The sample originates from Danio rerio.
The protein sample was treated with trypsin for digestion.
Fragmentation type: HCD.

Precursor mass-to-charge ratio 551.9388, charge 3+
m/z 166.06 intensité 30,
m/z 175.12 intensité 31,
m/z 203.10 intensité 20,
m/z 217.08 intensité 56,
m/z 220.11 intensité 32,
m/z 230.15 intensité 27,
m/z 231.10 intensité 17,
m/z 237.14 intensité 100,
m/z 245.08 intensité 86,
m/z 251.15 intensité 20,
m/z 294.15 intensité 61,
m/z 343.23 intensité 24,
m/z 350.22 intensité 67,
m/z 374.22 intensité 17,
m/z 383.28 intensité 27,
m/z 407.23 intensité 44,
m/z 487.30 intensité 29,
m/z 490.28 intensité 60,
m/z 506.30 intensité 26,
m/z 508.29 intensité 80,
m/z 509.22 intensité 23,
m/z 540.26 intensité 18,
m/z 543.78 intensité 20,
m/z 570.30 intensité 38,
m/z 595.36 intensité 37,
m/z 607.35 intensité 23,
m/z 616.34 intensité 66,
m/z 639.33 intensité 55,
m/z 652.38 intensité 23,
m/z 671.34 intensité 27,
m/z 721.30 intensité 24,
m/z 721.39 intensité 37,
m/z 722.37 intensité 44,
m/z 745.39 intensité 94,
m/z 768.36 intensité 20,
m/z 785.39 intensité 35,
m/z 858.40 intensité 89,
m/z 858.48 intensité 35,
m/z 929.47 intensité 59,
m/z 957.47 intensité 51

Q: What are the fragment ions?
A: 294.15: y2 +M(ox)K; 407.23: y3 +L; 570.30: y4 +Y; 671.34: y5 +T; 785.39: y6 +N; 237.14: b2 +VH; 350.22: b3 +L; 508.29: b5 +SA; 639.33: b6 +M; 230.15: y2-CH4SO; 343.23: y3-CH4SO; 506.30: y4-CH4SO; 607.35: y5-CH4SO; 721.39: y6-CH4SO; 768.36: y6-NH3; 490.28: b5-H2O; 722.37: b7-H2O

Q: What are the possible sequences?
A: VHLSAMTENTYLM(ox)K
Confidence in the match: firm

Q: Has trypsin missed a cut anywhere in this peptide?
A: No.

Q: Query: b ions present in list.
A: b2, b3, b5 and b6.

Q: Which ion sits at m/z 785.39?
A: The signal at m/z 785.39 is annotated y6: the last 6 residues (NTYLMK), charge 1+.

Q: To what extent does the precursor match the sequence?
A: The m/z calculates to 551.9373, so the error is +2.6 ppm.